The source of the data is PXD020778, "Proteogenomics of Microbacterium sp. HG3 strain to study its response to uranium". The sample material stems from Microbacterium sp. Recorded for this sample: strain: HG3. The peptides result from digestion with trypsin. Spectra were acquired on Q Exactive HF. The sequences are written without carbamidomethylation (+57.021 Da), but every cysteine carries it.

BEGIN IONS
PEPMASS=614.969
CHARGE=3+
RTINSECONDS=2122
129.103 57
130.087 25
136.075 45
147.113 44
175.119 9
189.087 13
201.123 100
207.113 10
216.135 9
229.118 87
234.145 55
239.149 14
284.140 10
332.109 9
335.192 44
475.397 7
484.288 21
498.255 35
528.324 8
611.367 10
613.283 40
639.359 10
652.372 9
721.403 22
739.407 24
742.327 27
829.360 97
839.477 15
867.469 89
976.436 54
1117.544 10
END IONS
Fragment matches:
y1 +K	147.113
y2 +S	234.145
y3 +T	335.192
y4 +Y	498.255
y5 +D	613.283
y6 +E	742.327
y7 +S	829.360
y8 +F	976.436
b2 +VE	229.118
b4 +VR	484.288
b6 +PA	652.372
b7 +S	739.407
b8 +Q	867.469
y1-H2O	129.103
y1-NH3	130.087
y2-H2O	216.135
b7-H2O	721.403
a2	201.123
a8	839.477
int. TS	189.087
int. SED	332.109
Imm-Y	136.075
Putative IDs:
1) VEVRPASQFSEDYTSK (prob. 99%)
Mods: none
Calculated monoisotopic mass: 1841.8796 Da
Order not shown by the fragments: V1-E2, V3-R4, P5-A6